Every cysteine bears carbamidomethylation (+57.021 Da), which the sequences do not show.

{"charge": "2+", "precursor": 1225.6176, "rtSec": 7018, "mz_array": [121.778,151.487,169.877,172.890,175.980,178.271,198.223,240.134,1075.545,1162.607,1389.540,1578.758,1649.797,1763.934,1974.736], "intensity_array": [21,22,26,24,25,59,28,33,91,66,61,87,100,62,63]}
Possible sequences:
#1 AVM[Oxidation]LGSLLAGTEESPGATEIFQGR, 60%
Observed mass: 2449.221 Da
Peak annotations:
1075.545,y10+
1162.607,y11+
1578.758,y15+
1649.797,y16+

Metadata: This one is from Staphylococcus aureus. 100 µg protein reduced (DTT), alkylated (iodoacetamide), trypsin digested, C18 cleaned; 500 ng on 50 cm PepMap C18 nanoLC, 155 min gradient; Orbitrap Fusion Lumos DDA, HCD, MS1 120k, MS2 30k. Enzymatic digestion was performed using trypsin. Mass spectrometer used: Orbitrap Fusion Lumos.